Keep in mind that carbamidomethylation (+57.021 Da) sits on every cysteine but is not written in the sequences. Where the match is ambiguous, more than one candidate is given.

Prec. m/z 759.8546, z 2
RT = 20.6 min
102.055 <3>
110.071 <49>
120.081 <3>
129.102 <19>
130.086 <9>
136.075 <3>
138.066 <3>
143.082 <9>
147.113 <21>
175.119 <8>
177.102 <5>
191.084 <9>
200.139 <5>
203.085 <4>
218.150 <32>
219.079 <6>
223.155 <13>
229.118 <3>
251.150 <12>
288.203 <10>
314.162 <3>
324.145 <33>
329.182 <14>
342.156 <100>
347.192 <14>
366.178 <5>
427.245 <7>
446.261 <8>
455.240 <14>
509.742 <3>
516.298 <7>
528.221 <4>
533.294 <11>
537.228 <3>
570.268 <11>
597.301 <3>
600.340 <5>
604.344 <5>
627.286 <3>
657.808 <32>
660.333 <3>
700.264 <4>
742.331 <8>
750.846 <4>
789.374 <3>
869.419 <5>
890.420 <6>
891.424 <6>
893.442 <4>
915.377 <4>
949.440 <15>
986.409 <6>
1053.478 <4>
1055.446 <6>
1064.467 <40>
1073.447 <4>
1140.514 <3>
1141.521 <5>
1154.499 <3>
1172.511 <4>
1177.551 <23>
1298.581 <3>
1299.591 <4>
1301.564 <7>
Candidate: GFHIDGCQASVEAK, probability 99%
Mods: only the fixed ones | Calculated monoisotopic mass: 1517.6933 Da | Mass error: +0.9 ppm | Matched intensity: 80% | Stretches of unproven order: G1-F2, C7-Q8
Annotation: 147.11: y1, 218.15: y2, 347.19: y3, 446.26: y4, 533.29: y5, 949.44: y9, 1064.47: y10, 1177.55: y11, 657.81: y12++, 342.16: b3, 455.24: b4, 570.27: b5, 627.29: b6, 915.38: b8, 986.41: b9, 1073.45: b10, 537.23: b10++, 1172.51: b11, 1301.56: b12, 129.10: y1-H2O, 130.09: y1-NH3, 200.14: y2-H2O, 329.18: y3-H2O, 324.15: b3-H2O, 528.22: b10-H2O++, 1154.50: b11-H2O, 177.10: a2, 314.16: a3, 427.25: a4, 750.85: p-H2O++, 223.16: int. HI-CO, 229.12: int. ID, 251.15: int. HI, 366.18: int. HID, 102.06: imm E, 110.07: imm H, 120.08: imm F

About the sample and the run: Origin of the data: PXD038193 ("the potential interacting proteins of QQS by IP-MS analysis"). Taxon: Arabidopsis thaliana. Proteins were subjected to digestion with trypsin. Instrument used: LTQ. Fragmentation used: HCD.